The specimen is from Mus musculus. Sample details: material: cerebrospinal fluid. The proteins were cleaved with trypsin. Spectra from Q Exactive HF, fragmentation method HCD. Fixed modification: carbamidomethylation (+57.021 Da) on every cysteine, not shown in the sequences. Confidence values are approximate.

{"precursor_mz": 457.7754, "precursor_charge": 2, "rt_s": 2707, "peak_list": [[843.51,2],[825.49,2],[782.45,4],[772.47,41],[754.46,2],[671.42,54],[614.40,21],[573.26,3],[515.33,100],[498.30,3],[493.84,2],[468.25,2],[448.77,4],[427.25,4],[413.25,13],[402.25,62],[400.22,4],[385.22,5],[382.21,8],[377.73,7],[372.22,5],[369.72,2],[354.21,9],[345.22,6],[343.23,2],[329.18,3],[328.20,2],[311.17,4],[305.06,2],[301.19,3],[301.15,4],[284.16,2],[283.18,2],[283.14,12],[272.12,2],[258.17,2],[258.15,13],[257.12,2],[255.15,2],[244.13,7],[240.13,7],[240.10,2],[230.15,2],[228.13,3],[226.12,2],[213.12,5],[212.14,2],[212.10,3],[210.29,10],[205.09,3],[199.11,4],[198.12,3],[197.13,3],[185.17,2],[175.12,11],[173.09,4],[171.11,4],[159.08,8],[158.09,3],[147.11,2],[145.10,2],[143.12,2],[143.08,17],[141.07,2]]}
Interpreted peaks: 175.12 is y(1), 345.22 is y(3), 402.25 is y(4), 515.33 is y(5), 258.17 is y(5)^2+, 614.40 is y(6), 671.42 is y(7), 772.47 is y(8), 843.51 is y(9), 143.08 is b(2), 244.13 is b(3), 301.15 is b(4), 400.22 is b(5), 158.09 is y(1)-NH3, 328.20 is y(3)-NH3, 385.22 is y(4)-NH3, 498.30 is y(5)-NH3, 754.46 is y(8)-H2O, 377.73 is y(8)-H2O^2+, 825.49 is y(9)-H2O, 413.25 is y(9)-H2O^2+, 226.12 is b(3)-H2O, 283.14 is b(4)-H2O, 382.21 is b(5)-H2O, 372.22 is a(5), 448.77 is parent-H2O^2+, 141.07 is internal-TG-H2O, 143.12 is internal-IG-CO, 145.10 is internal-AT-CO, 159.08 is internal-TG, 171.11 is internal-IG, 173.09 is internal-AT, 228.13 is internal-IGG, 240.13 is internal-TGV-H2O, 258.15 is internal-TGV, 329.18 is internal-ATGV
Proposed sequence: AATGVIGGIR
Match probability: 99%
Chemical formula: C39H71N13O12; Calculated mass: 913.5345 Da; Share of listed intensity explained: 84%; Bonds covered: 8 of 9; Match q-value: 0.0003; Precursor neutral mass: 913.536 Da; Peptide ends: one end was not made by the enzyme; Residues the ladder does not order: G8-I9